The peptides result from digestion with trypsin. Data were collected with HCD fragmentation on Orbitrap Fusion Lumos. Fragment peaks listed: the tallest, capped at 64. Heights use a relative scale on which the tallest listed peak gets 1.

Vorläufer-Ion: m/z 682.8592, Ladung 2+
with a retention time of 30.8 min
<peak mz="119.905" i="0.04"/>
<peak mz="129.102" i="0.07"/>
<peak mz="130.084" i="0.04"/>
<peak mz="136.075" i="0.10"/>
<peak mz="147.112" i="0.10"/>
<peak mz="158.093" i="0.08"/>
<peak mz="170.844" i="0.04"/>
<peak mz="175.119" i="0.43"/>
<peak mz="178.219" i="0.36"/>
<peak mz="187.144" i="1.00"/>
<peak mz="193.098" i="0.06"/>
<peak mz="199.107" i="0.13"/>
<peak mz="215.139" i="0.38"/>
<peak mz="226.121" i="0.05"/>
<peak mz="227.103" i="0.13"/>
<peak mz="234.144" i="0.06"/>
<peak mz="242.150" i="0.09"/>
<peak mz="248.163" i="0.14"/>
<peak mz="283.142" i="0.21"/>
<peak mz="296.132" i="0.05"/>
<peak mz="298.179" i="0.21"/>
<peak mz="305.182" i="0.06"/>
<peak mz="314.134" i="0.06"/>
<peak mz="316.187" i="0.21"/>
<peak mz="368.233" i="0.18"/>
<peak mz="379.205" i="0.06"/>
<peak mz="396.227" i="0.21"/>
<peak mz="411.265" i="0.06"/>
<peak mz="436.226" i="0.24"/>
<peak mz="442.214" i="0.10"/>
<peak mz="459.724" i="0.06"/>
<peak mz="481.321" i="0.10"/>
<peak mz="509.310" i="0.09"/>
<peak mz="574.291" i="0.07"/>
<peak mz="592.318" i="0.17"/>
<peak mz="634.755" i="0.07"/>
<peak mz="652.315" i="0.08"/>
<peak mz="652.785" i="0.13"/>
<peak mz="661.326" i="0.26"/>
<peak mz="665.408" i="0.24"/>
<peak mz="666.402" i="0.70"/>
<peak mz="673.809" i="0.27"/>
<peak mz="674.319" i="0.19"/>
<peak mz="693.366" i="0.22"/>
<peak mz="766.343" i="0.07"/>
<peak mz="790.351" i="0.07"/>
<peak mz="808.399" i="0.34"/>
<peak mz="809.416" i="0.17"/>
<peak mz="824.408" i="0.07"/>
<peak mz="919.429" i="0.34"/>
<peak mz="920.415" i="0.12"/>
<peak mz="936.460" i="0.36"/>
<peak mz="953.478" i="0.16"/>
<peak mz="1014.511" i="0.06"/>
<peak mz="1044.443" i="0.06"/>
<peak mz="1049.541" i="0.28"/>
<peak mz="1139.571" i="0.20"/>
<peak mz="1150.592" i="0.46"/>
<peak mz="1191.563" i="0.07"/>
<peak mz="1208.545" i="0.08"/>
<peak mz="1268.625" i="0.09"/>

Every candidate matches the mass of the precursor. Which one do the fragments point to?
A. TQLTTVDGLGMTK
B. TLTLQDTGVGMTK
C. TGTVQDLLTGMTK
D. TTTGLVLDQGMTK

TLTLQDTGVGMTK, listed as B.

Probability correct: 99%
Identified fragments: y(1)-H2O 129.102, y(1)-NH3 130.084, y(1) 147.112, a(2) 187.144, b(2) 215.139, y(2) 248.163, b(3)-H2O 298.179, b(3) 316.187, y(3) 379.205, b(4)-H2O 411.265, y(4) 436.226, y(9)-H2O 2+ 459.724, y(6) 592.318, y(7) 693.366, y(8) 808.399, y(9)-NH3 919.429, y(9) 936.460, y(10) 1049.541, y(11) 1150.592